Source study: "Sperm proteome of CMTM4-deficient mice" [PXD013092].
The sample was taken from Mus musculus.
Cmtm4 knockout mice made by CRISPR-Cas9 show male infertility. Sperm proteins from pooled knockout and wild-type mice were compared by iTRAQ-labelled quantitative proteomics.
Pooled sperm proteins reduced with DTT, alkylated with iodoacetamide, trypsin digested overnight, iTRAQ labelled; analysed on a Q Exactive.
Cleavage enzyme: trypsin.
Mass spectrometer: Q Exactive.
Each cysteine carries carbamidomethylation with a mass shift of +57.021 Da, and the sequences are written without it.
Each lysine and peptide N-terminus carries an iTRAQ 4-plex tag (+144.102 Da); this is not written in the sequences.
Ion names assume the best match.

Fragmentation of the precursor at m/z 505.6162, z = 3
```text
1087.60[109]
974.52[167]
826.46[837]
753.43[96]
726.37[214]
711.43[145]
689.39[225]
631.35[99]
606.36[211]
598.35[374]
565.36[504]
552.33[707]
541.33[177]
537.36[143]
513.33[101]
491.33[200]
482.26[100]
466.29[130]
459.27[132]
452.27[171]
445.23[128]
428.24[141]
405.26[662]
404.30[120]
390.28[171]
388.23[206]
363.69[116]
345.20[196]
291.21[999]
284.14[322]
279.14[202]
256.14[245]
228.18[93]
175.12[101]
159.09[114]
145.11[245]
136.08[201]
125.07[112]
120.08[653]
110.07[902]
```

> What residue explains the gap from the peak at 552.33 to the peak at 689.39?
Between the peaks lies a gap of 137.06, matching histidine (H), for which the residue mass is 137.06.

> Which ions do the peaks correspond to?
  291.21 y1
  405.26 y2
  552.33 y3
  689.39 y4
  345.20 y4^2
  974.52 y7
  1087.60 y8
  428.24 b2
  541.33 b3
  598.35 b4
  711.43 b5
  826.46 b6
  482.26 b7^2
  388.23 y2-NH3
  513.33 a3
  110.07 Imm-H
  120.08 Imm-F
  159.09 Imm-W
  145.11 tag ion

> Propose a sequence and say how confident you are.
PWLGLDHFNK, 99%

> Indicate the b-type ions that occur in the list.
b2, b3, b4, b5, b6 and b7.

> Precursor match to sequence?
Using the theoretical m/z of 505.6168, one obtains an error of -1.2 ppm.

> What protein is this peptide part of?
Ubiquitin carboxyl-terminal hydrolase 7 (Usp7, Q6A4J8), residues 1076 to 1085.